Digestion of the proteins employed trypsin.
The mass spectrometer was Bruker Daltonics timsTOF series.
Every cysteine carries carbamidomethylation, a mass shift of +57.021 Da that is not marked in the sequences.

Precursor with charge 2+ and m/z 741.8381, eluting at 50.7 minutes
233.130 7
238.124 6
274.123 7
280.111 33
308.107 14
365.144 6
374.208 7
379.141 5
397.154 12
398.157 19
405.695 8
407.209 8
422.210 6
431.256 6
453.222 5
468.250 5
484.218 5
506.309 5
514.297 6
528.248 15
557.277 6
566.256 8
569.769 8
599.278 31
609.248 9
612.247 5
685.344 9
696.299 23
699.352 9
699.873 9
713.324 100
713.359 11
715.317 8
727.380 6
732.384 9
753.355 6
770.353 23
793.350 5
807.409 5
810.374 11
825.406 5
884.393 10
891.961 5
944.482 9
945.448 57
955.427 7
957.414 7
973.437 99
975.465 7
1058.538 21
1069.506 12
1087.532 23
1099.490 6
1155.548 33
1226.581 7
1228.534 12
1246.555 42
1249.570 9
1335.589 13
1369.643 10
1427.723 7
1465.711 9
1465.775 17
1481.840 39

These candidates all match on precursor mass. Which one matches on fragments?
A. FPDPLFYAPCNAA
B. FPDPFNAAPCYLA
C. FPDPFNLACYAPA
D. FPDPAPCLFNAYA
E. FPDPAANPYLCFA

E, FPDPAANPYLCFA. Matches among the b and y ions: 1 for A, 1 for B, 1 for C, 3 for D and 11 for E.

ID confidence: 99%
Marked peaks:
m/z 274.123: int(LC)
m/z 280.111: int(CF-CO)
m/z 308.107: int(CF)
m/z 374.208: int(PYL)
m/z 379.141: y3-H2O
m/z 397.154: y3
m/z 528.248: b5
m/z 566.256: int(PDPAAN)
m/z 599.278: b6
m/z 696.299: b7-NH3
m/z 713.324: b7
m/z 770.353: y6
m/z 793.350: b8-NH3
m/z 810.374: b8
m/z 884.393: y7
m/z 945.448: a9
m/z 955.427: y8
m/z 973.437: b9
m/z 1069.506: b10-NH3
m/z 1228.534: b11-H2O
m/z 1246.555: b11
m/z 1335.589: y12